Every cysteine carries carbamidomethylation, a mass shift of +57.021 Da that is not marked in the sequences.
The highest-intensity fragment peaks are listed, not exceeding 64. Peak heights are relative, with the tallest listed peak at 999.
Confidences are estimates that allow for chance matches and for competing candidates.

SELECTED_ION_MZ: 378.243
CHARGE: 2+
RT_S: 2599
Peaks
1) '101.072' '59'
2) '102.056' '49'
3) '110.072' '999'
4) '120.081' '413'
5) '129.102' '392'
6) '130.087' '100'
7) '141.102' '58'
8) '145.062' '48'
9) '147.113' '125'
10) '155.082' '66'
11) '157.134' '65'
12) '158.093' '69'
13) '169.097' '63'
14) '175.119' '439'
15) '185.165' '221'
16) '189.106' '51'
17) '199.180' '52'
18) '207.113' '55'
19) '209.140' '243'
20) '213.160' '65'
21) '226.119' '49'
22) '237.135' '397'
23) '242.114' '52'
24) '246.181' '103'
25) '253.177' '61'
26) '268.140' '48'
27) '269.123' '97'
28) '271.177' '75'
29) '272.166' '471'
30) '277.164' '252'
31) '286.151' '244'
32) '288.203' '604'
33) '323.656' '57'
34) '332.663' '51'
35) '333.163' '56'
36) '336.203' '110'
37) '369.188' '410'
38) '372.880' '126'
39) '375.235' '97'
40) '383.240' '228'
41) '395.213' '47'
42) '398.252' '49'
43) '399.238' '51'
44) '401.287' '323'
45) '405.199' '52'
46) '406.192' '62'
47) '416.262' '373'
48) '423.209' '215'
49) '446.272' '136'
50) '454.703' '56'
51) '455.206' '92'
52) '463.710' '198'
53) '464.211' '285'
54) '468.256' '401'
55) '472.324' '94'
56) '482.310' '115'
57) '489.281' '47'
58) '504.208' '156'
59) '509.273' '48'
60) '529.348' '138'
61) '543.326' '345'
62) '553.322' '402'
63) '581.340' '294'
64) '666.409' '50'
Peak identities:
175.119: y(1) +R
375.235: y(3) +VT
446.272: y(4) +A
543.326: y(5) +P
272.166: y(5) 2+
213.160: b(2) +LV
158.093: y(1)-NH3
185.165: a(2)
Match: LVPAVTR 80%
Measured neutral mass: 754.471 Da
Likely interfering peptide: RPDVLHQLR [z=3] - y(2) 288.203, b(3) 369.188, y(3) 416.262, b(4) 468.256, y(4) 553.322, b(5) 581.340, y(5) 666.409

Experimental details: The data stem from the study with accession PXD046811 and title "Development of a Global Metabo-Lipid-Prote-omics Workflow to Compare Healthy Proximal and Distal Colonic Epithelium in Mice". This sample is of Mus musculus origin. Conditions of this sample: genotype: wild type; health: healthy. Protease: trypsin. Instrument used: Q Exactive HF-X. Fragmentation used: HCD.